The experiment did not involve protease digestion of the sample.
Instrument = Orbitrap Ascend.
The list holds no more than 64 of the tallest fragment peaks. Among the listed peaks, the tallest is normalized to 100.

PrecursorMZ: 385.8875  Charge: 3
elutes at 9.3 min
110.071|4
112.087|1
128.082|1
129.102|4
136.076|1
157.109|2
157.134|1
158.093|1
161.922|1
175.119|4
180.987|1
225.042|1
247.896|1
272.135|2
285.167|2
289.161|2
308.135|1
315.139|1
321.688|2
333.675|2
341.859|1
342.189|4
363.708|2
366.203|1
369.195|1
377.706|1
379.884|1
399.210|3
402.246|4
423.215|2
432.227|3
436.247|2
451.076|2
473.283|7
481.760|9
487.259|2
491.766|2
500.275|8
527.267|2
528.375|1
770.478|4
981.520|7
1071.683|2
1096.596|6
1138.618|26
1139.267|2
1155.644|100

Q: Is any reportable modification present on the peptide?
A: Negative.

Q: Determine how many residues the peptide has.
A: Its length is 9 residues.

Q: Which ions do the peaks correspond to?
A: {"p": 1155.644, "y8²⁺": 500.275, "y4": 473.283, "b5²⁺": 342.189, "y1": 175.119, "y3": 402.246, "b3": 399.210, "y8-NH3²⁺": 491.766, "b2": 285.167, "y2": 289.161, "y1-H2O": 157.109, "y2-NH3": 272.135, "b5-NH3²⁺": 333.675, "b4": 527.267, "y7²⁺": 436.247, "b6²⁺": 377.706, "b6-NH3²⁺": 369.195, "p-H2O³⁺": 379.884, "imm R-NH3": 112.087, "y1-NH3": 158.093}

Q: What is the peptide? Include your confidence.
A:
#1 RQNQRALNR (prob. 99%)

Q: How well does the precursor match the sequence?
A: Calc. m/z 385.8866, error +2.2 ppm.

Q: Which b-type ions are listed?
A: b2, b3, b4, b5 and b6.